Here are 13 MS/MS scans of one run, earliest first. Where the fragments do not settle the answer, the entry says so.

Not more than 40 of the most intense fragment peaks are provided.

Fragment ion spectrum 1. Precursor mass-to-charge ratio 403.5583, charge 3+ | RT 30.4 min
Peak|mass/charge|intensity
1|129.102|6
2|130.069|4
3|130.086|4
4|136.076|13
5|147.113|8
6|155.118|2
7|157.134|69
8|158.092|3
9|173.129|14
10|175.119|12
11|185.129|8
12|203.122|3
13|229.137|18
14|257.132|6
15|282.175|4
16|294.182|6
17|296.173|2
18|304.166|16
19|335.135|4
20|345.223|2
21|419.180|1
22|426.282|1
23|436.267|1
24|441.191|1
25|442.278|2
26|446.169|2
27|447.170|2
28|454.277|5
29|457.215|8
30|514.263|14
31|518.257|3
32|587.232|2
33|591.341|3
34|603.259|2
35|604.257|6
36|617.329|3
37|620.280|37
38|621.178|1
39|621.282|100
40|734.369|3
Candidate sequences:
  RLPSHVVDER at M+1: fairly high, 85%
PTMs: none | Calculated mass: 1206.6469 Da | Cleavages seen: 5 of 9 | Protein: Cytochrome b-c1 complex subunit 7 (uccr, Q19P02) | Residues: 55-64
Annotated peaks: y1 = 175.119 | y2 = 304.166 | y4 = 518.257 | y5 = 617.329 | b4 = 454.277 | b5 = 591.341 | b5²⁺ = 296.173 | y1-NH3 = 158.092 | b4-H2O = 436.267 | a4 = 426.282

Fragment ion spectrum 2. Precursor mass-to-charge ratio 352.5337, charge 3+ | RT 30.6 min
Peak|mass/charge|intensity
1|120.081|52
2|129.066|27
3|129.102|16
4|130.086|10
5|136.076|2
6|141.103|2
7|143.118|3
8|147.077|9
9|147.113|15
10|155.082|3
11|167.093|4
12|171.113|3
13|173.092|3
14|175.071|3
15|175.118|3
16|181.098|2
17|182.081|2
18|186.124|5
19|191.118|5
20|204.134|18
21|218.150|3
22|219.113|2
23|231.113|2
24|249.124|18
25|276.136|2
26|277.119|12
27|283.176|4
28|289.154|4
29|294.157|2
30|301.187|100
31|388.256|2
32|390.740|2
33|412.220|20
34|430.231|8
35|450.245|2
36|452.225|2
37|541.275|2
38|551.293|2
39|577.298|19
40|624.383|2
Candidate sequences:
  SSTGVH[Carbamidomethyl]VIAK: very low, 30%
Annotated peaks: y1 = 147.113 | y2 = 218.150 | y5 = 624.383 | y7²⁺ = 390.740 | b2 = 175.071 | y1-H2O = 129.102 | y1-NH3 = 130.086 | a2 = 147.077

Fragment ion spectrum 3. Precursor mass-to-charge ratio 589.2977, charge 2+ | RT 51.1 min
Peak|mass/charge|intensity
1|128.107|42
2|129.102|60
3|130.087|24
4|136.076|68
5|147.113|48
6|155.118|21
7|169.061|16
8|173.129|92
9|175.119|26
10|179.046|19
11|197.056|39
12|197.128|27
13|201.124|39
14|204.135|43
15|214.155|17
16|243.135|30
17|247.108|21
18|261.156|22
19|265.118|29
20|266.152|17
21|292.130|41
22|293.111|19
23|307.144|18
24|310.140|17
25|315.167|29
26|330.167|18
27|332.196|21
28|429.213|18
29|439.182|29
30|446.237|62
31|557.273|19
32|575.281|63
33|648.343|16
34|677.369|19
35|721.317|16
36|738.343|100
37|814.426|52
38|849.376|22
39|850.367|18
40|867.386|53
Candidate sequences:
  VSENVEVIC[Carbamidomethyl]K at M+1: low, 40%
  VSEN[Deamidated]VEVIC[Carbamidomethyl]K: very low, 10%
The extra dalton could be deamidation or an isotope peak.
Annotated peaks for the leading candidate: y1 = 147.113 | y2 = 307.144 | y5 = 648.343 | y1-H2O = 129.102 | y1-NH3 = 130.087

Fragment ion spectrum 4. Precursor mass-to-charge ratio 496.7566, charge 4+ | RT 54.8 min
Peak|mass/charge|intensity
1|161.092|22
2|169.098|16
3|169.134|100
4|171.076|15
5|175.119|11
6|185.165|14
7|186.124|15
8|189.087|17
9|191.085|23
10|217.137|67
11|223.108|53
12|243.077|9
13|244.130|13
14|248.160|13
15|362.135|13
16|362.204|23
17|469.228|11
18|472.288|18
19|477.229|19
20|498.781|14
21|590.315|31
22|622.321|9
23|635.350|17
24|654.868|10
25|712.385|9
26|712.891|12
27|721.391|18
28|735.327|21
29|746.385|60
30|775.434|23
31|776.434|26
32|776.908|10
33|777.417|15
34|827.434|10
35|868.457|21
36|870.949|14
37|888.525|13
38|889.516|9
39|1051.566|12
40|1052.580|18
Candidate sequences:
  IMSTEDKQYLK[Carbamidomethyl]LDNTK: low, 40%
Annotated peaks: y2 = 248.160 | y3 = 362.204 | y4 = 477.229 | y5 = 590.315 | y6 = 775.434 | y7 = 888.525 | y8 = 1051.566 | a2 = 217.137

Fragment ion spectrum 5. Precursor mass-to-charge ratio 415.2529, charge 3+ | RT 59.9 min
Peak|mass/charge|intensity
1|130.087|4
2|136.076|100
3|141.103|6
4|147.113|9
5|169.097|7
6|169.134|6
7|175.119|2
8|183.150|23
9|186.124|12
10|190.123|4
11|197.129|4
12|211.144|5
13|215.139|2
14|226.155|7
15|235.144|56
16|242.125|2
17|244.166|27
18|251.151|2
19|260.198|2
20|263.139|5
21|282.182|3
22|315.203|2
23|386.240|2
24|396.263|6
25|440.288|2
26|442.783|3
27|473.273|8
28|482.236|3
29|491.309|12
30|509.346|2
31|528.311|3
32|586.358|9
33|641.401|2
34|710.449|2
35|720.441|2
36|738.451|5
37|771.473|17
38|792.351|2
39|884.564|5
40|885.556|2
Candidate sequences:
  YVPIK[Carbamidomethyl]IGTAPK: medium, 75%
Annotated peaks: y1 = 147.113 | y2 = 244.166 | y3 = 315.203 | y6 = 586.358 | y8 = 884.564 | y8²⁺ = 442.783 | y9²⁺ = 491.309 | b2 = 263.139 | b4 = 473.273 | b6 = 771.473 | b6²⁺ = 386.240 | y1-NH3 = 130.087 | y2-H2O = 226.155 | a2 = 235.144 | int(AP-CO) = 141.103 | int(AP) = 169.097 | int(VP-CO) = 169.134 | int(PI-CO) = 183.150 | int(VP) = 197.129 | int(PI) = 211.144 | int(PIK[Carbamidomethyl]) = 396.263 | int(PIK[Carbamidomethyl]I) = 509.346 | Y immonium = 136.076

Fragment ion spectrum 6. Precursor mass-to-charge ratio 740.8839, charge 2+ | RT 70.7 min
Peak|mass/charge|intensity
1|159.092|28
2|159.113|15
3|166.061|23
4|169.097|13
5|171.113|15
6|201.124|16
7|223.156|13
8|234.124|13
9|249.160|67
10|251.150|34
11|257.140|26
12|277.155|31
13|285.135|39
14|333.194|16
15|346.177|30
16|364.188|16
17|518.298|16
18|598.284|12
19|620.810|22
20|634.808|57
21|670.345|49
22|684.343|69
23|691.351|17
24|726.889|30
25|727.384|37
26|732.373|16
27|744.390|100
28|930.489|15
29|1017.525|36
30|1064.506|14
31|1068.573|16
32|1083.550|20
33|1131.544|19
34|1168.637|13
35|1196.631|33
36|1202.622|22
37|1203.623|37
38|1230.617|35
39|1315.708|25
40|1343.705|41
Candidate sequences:
  YLSVSSVPESGNLK at M+1: fairly high, 85%
PTMs: none | Calculated mass: 1478.7617 Da | Cleavages seen: 6 of 13 | Protein: Heat shock protein 75 kDa, mitochondrial (101737543, H9U397) | Residues: 113-126
Annotated peaks: y5 = 518.298 | y7 = 744.390 | y9 = 930.489 | y10 = 1017.525 | y12 = 1203.623 | b2 = 277.155 | b3 = 364.188 | b3-H2O = 346.177 | a2 = 249.160 | int(PESGNL) = 598.284

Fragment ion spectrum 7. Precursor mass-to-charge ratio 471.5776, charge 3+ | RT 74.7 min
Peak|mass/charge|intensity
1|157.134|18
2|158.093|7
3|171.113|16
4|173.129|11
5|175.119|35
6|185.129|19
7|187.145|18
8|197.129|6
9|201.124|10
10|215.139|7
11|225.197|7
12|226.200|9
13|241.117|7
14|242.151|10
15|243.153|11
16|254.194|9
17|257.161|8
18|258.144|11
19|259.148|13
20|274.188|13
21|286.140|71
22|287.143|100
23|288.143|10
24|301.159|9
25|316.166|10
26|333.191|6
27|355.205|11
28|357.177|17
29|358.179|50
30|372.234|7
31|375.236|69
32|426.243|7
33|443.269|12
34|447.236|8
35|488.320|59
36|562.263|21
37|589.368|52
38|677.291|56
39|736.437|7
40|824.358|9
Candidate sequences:
  [Carbamidomethyl]-KFNDDFTLTVR: low, 40%
  K[Carbamidomethyl]FNDDFTLTVR: very low, 35%
Positional isomers that this scan does not fully resolve.
Annotated peaks for the leading candidate: y1 = 175.119 | y2 = 274.188 | y3 = 375.236 | y4 = 488.320 | y5 = 589.368 | y6 = 736.437 | b2 = 333.191 | b3 = 447.236 | b4 = 562.263 | b5 = 677.291 | b6 = 824.358 | y1-NH3 = 158.093 | y2-NH3 = 257.161 | b2-NH3 = 316.166 | int(TV-CO) = 173.129 | int(TL-CO) = 187.145 | int(TL-H2O) = 197.129 | int(TV) = 201.124 | int(TL) = 215.139

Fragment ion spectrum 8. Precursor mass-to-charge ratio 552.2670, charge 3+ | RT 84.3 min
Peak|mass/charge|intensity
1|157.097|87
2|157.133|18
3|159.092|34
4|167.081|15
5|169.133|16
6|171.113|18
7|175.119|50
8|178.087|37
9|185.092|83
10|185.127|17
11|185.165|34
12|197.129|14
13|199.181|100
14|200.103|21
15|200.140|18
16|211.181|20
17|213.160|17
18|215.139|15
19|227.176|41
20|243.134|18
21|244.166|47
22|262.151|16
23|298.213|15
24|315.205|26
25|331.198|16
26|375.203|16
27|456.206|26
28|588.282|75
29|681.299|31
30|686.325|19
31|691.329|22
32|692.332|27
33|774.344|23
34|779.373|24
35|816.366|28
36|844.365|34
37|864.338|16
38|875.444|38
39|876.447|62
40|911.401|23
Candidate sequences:
  [Acetyl]-AAVLEAFHADPC[Carbamidomethyl]SPK: fairly high, 85%
PTMs: acetylation on the N-terminus and carbamidomethylation on C12 | Calculated mass: 1653.7821 Da | Cleavages seen: 7 of 14
Annotated peaks: y2 = 244.166 | y3 = 331.198 | y5 = 588.282 | y7 = 774.344 | y8 = 911.401 | y8²⁺ = 456.206 | y12²⁺ = 686.325 | b2 = 185.092 | b2-H2O = 167.081 | a2 = 157.097

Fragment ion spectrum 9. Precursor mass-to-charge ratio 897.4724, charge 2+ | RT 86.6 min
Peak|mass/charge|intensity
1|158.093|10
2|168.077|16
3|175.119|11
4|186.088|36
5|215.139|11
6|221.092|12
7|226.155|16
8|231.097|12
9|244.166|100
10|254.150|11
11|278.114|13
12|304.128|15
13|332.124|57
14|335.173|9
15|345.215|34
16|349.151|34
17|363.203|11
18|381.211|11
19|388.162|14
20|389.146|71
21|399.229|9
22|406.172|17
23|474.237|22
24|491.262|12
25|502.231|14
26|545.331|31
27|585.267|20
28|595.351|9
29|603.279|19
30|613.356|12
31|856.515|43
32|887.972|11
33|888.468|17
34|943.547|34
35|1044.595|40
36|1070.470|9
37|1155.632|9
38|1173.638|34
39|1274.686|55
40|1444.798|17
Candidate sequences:
  QGYGLTETSPTISLTPK at M+1: high, 99%
PTMs: none | Calculated mass: 1791.9254 Da | Cleavages seen: 11 of 16 | Protein: Luciferin 4-monooxygenase (101747041, A0A8R1WI92) | Residues: 361-377
Annotated peaks: y2 = 244.166 | y3 = 345.215 | y5 = 545.331 | y8 = 856.515 | y9 = 943.547 | y10 = 1044.595 | y11 = 1173.638 | y12 = 1274.686 | y14 = 1444.798 | b2 = 186.088 | b3 = 349.151 | b4 = 406.172 | y2-H2O = 226.155 | y11-H2O = 1155.632 | b2-H2O = 168.077 | b3-NH3 = 332.124 | b4-H2O = 388.162 | b4-NH3 = 389.146 | b5-NH3 = 502.231 | b6-NH3 = 603.279 | a2 = 158.093 | prec-H2O²⁺ = 887.972 | int(LT) = 215.139 | int(GY) = 221.092 | int(TE) = 231.097 | int(GYG) = 278.114 | int(PTISLT) = 613.356 | prec-H2O²⁺ M+1 = 888.468

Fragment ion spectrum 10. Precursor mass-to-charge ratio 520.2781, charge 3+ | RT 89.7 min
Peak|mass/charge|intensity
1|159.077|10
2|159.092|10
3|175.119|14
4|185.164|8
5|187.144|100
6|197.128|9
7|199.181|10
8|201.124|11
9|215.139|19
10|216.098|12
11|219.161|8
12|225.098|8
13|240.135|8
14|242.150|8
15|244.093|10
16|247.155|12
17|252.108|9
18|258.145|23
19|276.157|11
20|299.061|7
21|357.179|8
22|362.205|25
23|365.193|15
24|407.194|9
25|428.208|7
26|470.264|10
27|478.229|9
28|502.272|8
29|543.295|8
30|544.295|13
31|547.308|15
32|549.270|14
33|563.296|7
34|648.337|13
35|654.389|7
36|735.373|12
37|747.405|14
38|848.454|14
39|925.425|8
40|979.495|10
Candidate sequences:
  TLINHMLSVAAMEK at M+1: high, 99%
PTMs: none | Calculated mass: 1556.8055 Da | Cleavages seen: 9 of 13 | Protein: phospholipase A2 (A0A8R1WNI2) | Residues: 440-453
Annotated peaks: y2 = 276.157 | y3 = 407.194 | y4 = 478.229 | y5 = 549.270 | y6 = 648.337 | y7 = 735.373 | y8 = 848.454 | y9 = 979.495 | b2 = 215.139 | y2-H2O = 258.145 | b2-H2O = 197.128 | a2 = 187.144 | int(LS) = 201.124 | int(VAA) = 242.150 | int(NH) = 252.108 | int(INH) = 365.193

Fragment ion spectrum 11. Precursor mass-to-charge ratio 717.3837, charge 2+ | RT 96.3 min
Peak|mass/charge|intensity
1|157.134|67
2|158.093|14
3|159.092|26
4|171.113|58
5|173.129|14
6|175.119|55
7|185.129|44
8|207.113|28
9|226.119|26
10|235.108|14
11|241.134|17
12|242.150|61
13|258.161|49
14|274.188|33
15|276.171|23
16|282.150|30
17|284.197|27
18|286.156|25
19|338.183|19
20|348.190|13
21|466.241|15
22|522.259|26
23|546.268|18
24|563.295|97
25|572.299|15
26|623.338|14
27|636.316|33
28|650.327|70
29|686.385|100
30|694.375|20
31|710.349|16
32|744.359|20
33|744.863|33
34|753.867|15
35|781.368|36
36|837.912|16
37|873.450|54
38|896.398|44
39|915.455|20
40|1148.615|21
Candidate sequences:
  WVFKPLWESNK: very low, 25%
Annotated peaks: y3 = 348.190 | y7 = 873.450 | y9 = 1148.615 | b2 = 286.156 | a2 = 258.161 | W immonium = 159.092

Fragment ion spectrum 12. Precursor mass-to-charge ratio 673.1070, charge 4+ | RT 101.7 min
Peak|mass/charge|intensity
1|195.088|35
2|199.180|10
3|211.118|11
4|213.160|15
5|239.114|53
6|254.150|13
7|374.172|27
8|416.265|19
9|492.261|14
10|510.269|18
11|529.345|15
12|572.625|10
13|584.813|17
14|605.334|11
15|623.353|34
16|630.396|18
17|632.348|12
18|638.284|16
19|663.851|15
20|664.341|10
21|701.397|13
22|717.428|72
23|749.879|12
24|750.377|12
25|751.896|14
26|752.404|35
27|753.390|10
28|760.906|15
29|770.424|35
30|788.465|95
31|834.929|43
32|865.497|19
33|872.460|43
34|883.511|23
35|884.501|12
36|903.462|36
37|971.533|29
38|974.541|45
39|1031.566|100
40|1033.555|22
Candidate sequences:
  HTASLIFLHGLGDTGHGWASTIAGIR at M+1: high, 99%
PTMs: none | Calculated mass: 2687.3932 Da | Cleavages seen: 16 of 25 | Protein: palmitoyl-protein hydrolase (692950, Q2F5Q1) | Residues: 14-39
Annotated peaks: y4 = 416.265 | y5 = 529.345 | y6 = 630.396 | y7 = 717.428 | y8 = 788.465 | y9 = 974.541 | y10 = 1031.566 | y11²⁺ = 584.813 | y13²⁺ = 663.851 | y15²⁺ = 749.879 | y17²⁺ = 834.929 | y18²⁺ = 903.462 | b2 = 239.114 | b5 = 510.269 | b6 = 623.353 | b7 = 770.424 | b8 = 883.511 | b15²⁺ = 760.906 | b5-H2O = 492.261 | b6-H2O = 605.334 | b7-H2O = 752.404 | b8-H2O = 865.497 | b15-H2O²⁺ = 751.896 | a2 = 211.118 | int(HG) = 195.088 | y15²⁺ M+1 = 750.377

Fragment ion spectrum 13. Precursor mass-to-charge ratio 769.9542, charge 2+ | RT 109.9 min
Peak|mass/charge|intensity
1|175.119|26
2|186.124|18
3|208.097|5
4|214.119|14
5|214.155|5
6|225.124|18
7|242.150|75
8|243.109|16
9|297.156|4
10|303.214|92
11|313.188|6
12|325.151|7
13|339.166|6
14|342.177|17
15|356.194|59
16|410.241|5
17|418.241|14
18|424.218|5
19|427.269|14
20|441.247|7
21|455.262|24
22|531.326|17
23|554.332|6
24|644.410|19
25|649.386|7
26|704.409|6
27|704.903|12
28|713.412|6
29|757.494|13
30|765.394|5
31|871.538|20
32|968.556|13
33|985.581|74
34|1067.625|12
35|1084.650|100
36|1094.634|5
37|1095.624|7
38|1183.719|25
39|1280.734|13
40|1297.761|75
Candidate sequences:
  IQNVVNNLIIDKR: high, 99%
PTMs: none | Calculated mass: 1537.8940 Da | Cleavages seen: 12 of 12
Annotated peaks: y1 = 175.119 | y2 = 303.214 | y3 = 418.241 | y4 = 531.326 | y5 = 644.410 | y6 = 757.494 | y7 = 871.538 | y8 = 985.581 | y9 = 1084.650 | y10 = 1183.719 | y11 = 1297.761 | y11²⁺ = 649.386 | y12²⁺ = 713.412 | b2 = 242.150 | b3 = 356.194 | b4 = 455.262 | b5 = 554.332 | y7-H2O²⁺ = 427.269 | y8-NH3 = 968.556 | y9-NH3 = 1067.625 | y11-NH3 = 1280.734 | y12-H2O²⁺ = 704.409 | y12-NH3²⁺ = 704.903 | b2-NH3 = 225.124 | b3-NH3 = 339.166 | b7-NH3 = 765.394 | a2 = 214.155 | int(NV-CO) = 186.124 | int(NV) = 214.119 | int(QN) = 243.109 | int(NVV) = 313.188 | int(QNV) = 342.177 | int(QNVV) = 441.247

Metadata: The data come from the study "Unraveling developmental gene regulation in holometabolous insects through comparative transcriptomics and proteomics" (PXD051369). The sample originates from Bombyx mori. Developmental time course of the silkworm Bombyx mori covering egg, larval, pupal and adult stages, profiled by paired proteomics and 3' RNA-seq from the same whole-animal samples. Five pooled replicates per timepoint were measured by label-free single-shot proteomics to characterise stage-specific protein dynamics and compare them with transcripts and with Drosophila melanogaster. Sample conditions: material: whole animal; time: egg, freshly laid (white); stage: egg. The peptides result from digestion with trypsin. The spectra come from Orbitrap Exploris 480, and fragmentation was by HCD.